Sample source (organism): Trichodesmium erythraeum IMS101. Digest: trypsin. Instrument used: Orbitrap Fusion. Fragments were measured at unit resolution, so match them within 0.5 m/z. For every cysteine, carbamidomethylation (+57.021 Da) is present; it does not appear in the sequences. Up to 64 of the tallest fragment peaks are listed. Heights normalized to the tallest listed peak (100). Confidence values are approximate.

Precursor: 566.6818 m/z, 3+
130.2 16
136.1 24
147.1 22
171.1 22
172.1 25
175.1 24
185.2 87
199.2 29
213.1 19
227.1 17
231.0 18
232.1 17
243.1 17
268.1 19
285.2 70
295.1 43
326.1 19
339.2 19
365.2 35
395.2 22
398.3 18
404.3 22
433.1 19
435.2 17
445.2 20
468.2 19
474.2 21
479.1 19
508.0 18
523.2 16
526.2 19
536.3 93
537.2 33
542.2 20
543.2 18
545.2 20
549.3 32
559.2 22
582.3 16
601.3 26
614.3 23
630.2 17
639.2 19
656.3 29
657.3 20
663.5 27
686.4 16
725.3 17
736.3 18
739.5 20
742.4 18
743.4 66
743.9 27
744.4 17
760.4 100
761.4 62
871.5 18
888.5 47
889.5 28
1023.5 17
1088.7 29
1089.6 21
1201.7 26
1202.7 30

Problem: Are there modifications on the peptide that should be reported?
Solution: No, none to report.

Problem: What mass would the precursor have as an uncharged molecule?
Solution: It is 1697.024 Da, since (m/z − 1.00728) × 3 gives that value.

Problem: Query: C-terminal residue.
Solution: K, lysine.

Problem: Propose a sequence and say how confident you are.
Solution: LVNGILSIKPLANFAK 99%

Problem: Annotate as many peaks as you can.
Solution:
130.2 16 unassigned
136.1 24 unassigned
147.1 22 y1
171.1 22 unassigned
172.1 25 unassigned
175.1 24 unassigned
185.2 87 a2
199.2 29 unassigned
213.1 19 b2
227.1 17 unassigned
231.0 18 unassigned
232.1 17 unassigned
243.1 17 unassigned
268.1 19 unassigned
285.2 70 unassigned
295.1 43 unassigned
326.1 19 unassigned
339.2 19 unassigned
365.2 35 y3
395.2 22 unassigned
398.3 18 unassigned
404.3 22 unassigned
433.1 19 unassigned
435.2 17 unassigned
445.2 20 unassigned
468.2 19 unassigned
474.2 21 unassigned
479.1 19 y4
508.0 18 unassigned
523.2 16 unassigned
526.2 19 unassigned
536.3 93 unassigned
537.2 33 unassigned
542.2 20 unassigned
543.2 18 unassigned
545.2 20 unassigned
549.3 32 unassigned
559.2 22 unassigned
582.3 16 unassigned
601.3 26 y11²⁺ or b12-H2O²⁺
614.3 23 unassigned
630.2 17 unassigned
639.2 19 unassigned
656.3 29 unassigned
657.3 20 unassigned
663.5 27 y6
686.4 16 y13²⁺
725.3 17 unassigned
736.3 18 unassigned
739.5 20 unassigned
742.4 18 y7-H2O
743.4 66 y14²⁺
743.9 27 unassigned
744.4 17 unassigned
760.4 100 y7
761.4 62 y7 iso1
871.5 18 y8-NH3
888.5 47 y8
889.5 28 y8 iso1
1023.5 17 unassigned
1088.7 29 y10
1089.6 21 y10 iso1
1201.7 26 y11
1202.7 30 unassigned